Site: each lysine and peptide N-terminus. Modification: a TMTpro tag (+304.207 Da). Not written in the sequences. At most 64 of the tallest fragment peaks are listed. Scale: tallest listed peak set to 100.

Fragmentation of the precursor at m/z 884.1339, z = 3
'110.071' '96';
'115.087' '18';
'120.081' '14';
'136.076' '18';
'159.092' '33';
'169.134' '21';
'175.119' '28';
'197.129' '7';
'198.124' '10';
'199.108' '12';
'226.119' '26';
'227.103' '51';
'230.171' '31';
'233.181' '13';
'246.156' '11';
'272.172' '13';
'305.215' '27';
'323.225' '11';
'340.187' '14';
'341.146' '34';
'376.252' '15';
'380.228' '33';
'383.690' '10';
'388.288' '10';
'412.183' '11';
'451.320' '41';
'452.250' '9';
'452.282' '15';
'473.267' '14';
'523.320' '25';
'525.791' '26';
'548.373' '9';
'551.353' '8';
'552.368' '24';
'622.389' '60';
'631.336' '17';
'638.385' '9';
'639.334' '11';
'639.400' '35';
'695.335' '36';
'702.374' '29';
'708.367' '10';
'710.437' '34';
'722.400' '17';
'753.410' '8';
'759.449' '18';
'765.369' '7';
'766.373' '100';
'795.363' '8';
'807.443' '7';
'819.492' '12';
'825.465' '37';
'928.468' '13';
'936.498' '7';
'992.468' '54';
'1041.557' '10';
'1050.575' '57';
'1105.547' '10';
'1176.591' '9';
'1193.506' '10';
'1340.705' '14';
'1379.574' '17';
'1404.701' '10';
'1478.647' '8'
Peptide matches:
1. M[+15.9949]GGEAPELALDPVPQDASTK: near certain
Chemical formula: C102[13C]14H190N24[15N]4O39S | Theoretical neutral mass: 2649.3817 Da | Precursor error: -0.7 ppm | Bonds covered: 13 of 19 | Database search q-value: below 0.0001 | From protein: Apoptosis regulator BAX (BAX, Q07812) | Residues: 38-57 | Neutral mass: 2649.380 Da | Order not shown by the fragments: G2-E4, P6-E7, L10-D11, P12-V13, P14-Q15
Peak assignments: 305.22 cleaved tag, 340.19 PEL internal, 341.15 PQD internal, 412.18 PQDA internal, 451.32 y1, 452.25 b1, 525.79 y7^2, 552.37 y2, 631.34 b4-64, 639.33 PELALD internal, 639.40 y3, 695.34 b4, 702.37 b5-64, 710.44 y4, 766.37 b5, 825.47 y5, 928.47 b7-64, 936.50 y6-17, 992.47 b7, 1041.56 b8-64, 1050.58 y7, 1105.55 b8, 1176.59 b9, 1340.71 b11-64, 1404.70 b11

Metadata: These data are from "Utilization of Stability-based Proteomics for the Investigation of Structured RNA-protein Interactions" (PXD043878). The sample under study is from Homo sapiens. Experimental condition: strain: LNCaP; material: nuclear lysate. The digest was prepared with trypsin. MS instrument: Orbitrap Exploris 480 | fragmentation: HCD.